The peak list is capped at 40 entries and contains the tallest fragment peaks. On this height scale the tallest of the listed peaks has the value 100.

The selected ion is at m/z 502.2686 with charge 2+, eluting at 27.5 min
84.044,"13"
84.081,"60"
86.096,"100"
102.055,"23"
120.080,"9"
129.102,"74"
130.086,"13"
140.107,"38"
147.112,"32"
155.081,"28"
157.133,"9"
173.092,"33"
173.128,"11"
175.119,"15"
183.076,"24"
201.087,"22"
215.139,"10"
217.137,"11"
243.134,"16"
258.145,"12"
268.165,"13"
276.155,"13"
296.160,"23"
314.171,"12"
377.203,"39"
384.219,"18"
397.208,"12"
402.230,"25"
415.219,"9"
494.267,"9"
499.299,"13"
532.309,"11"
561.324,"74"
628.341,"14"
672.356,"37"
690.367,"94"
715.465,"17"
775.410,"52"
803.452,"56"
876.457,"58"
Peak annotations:
mz,ion
86.096,Imm-L/I
690.367,y5
129.102,y1-H2O
561.324,y4
84.081,Imm-K-NH3
803.452,y6
377.203,y3
672.356,y5-H2O
173.092,a2
147.112,y1
402.230,y6²⁺
183.076,b2-H2O
296.160,b3-H2O
102.055,a1
201.087,b2
243.134,int LE
276.155,y2
84.044,Imm-E-H2O
130.086,y1-NH3
258.145,y2-H2O
397.208,int EK[Propionyl]T-H2O
314.171,b3
215.139,int LE-CO
415.219,int EK[Propionyl]T
Putative IDs: {"EALEK[Propionyl]TEK": "fairly confident"}
Chemical formula: C43H74N10O17; Explained intensity: 72%; Bonds covered: 6 of 7; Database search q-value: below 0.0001; Source protein: Alpha-actinin-4 (ACTN4, O43707); Position in protein: 514-521; Organism: Homo sapiens; Precursor neutral mass: 1002.523 Da

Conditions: Species in the dataset: Escherichia coli and Homo sapiens. The sample: strain: A549; material: cells; treatment: 4% formaldehyde fixation; dose: 1 mM labeling reagent; time: 30 min labeling; medium: Ham's F-12K with 10% FBS. For digestion, trypsin was used. Fragment spectra were generated by HCD and measured on Orbitrap Eclipse.